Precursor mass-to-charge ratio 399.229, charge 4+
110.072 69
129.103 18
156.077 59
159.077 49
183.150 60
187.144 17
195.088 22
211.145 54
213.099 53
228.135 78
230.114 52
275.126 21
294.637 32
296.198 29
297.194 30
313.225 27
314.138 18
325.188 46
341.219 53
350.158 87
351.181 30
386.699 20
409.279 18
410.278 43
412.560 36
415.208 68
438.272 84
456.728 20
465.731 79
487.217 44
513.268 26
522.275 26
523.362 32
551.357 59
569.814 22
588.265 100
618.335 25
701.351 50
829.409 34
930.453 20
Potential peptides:
1) AGVLPLLTGAITHHGH (0.99)
Elemental formula: C72H116N22O19
Bond coverage: 13 of 15
Source protein: Armadillo repeat-containing protein 6 (ARMC6, Q6NXE6)
Position in protein: 219-234
Residues whose order the peaks leave open: A1-V3
Ion assignments:
110.072 69 imm. H
129.103 18 unassigned
156.077 59 y1
159.077 49 int(TG)
183.150 60 int(LP-CO)
187.144 17 unassigned
195.088 22 y2-H2O
211.145 54 int(LP)
213.099 53 y2
228.135 78 b3
230.114 52 int(TGA)
275.126 21 int(HH)
294.637 32 y5^2+
296.198 29 unassigned
297.194 30 unassigned
313.225 27 a4
314.138 18 unassigned
325.188 46 unassigned
341.219 53 b4
350.158 87 y3
351.181 30 y6^2+
386.699 20 y7^2+
409.279 18 unassigned
410.278 43 a5
412.560 36 unassigned
415.208 68 y8^2+
438.272 84 b5
456.728 20 y9-H2O^2+
465.731 79 y9^2+
487.217 44 y4
513.268 26 y10-H2O^2+
522.275 26 y10^2+
523.362 32 a6
551.357 59 b6
569.814 22 y11-H2O^2+
588.265 100 y5
618.335 25 y12-H2O^2+
701.351 50 y6
829.409 34 y8
930.453 20 y9

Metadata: In terms of species, the sample is from Homo sapiens. Fragmented by HCD.